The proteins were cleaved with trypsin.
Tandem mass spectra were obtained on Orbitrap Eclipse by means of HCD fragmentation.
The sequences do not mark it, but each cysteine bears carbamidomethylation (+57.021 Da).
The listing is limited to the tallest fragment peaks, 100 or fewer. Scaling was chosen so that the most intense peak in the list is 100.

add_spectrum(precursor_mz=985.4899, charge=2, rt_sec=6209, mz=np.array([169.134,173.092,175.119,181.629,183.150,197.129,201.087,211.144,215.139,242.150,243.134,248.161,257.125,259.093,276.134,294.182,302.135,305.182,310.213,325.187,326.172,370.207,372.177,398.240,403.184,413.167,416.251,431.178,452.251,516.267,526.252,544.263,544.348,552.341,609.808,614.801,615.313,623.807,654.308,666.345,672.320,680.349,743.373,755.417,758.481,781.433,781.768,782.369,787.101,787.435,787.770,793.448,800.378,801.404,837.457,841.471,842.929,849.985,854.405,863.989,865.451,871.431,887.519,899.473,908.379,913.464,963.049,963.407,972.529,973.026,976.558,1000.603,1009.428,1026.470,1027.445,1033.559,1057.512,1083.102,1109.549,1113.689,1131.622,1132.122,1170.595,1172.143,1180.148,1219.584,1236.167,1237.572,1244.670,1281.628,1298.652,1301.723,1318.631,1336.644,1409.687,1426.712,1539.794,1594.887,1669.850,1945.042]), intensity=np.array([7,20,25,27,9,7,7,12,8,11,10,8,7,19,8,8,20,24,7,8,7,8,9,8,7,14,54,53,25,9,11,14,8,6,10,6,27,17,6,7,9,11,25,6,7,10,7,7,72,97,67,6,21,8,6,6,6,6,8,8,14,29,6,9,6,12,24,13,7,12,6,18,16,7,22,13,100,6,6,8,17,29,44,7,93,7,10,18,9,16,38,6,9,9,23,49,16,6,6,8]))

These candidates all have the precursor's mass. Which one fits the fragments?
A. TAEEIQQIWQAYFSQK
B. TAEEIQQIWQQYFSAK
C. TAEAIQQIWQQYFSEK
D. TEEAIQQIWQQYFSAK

Candidate B, TAEEIQQIWQQYFSAK. Totals of matched b and y ions: 14 for A, 17 for B, 3 for C and 15 for D.

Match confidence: 99%
Peak labels:
y(3) 305.182
y(4) 452.251
y(5) 615.313
y(6) 743.373
y(7) 871.431
y(8) 1057.512
y(9) 1170.595
y(10) 1298.652
y(11) 1426.712
y(12) 1539.794
b(2) 173.092
b(3) 302.135
b(4) 431.178
b(5) 544.263
b(6) 672.320
b(7) 800.378
b(8) 913.464
y(7)-NH3 854.405
y(10)-NH3 1281.628
y(11)-NH3 1409.687
b(4)-H2O 413.167
b(5)-H2O 526.252
b(6)-H2O 654.308
b(7)-H2O 782.369
a(4) 403.184
a(5) 516.267
internal IQQ 370.207
internal EEI 372.177
Looks chimeric with: AFGFSEASETPLVLEPPVGSVEVQESHILETLKPATK/4 at m/z 985.02, with y(2) 248.161, b(3) 276.134, y(4) 416.251, y(5) 544.348, y(7) 758.481, y(8) 887.519, y(9) 1000.603, y(10) 1113.689, b(12) 1237.572, b(13) 1336.644, y(14) 1594.887